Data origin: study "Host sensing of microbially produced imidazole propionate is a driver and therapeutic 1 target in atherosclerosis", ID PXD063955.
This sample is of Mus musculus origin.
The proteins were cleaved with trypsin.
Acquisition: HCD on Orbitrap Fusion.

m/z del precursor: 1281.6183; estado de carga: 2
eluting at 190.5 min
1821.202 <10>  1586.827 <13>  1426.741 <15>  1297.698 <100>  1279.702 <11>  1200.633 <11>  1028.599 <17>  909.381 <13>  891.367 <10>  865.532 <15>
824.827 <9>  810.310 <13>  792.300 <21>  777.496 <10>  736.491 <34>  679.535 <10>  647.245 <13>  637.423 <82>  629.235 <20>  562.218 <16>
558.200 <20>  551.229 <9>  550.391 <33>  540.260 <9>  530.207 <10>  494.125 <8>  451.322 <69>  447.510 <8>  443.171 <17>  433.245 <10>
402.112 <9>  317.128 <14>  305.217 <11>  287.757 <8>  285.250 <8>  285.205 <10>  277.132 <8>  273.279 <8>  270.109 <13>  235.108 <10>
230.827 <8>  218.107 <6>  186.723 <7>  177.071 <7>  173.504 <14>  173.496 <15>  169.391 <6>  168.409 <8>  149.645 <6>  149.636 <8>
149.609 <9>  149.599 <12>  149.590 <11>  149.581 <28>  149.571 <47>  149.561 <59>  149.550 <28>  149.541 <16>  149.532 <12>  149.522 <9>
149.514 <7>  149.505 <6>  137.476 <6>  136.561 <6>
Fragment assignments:
- y1+ +K[TMTpro], 451.322
- y2+ +V, 550.391
- y3+ +S, 637.423
- y4+ +V, 736.491
- y5+ +E, 865.532
- y6+ +Y, 1028.599
- y9+ +PGD, 1297.698
- y10+ +E, 1426.741
- b7+, 647.245
- b8+ +Y, 810.310
- b9+ +V, 909.381
- b4-H2O+, 402.112
- b6-H2O+, 558.200
- b7-H2O+, 629.235
- b8-H2O+, 792.300
- b9-H2O+, 891.367
- AY internal, 235.108
- PGD internal, 270.109
- C[Carbamidomethyl]GV internal, 317.128
- VAYV internal, 433.245
- PGDYE internal, 562.218
- whole tag, 305.217
Best match: DGSC[Carbamidomethyl]GVAYVVQEPGDYEVSVK[TMTpro], 0.99
Theoretical neutral mass: 2561.2280 Da
Explained intensity: 52%
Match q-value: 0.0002
Source protein: Filamin-A (Flna, Q8BTM8)
Location: 2290-2310
Organism: Mus musculus
Precursor neutral mass: 2561.222 Da
Residues the ladder does not order: D1-A7, V10-Q11, P13-D15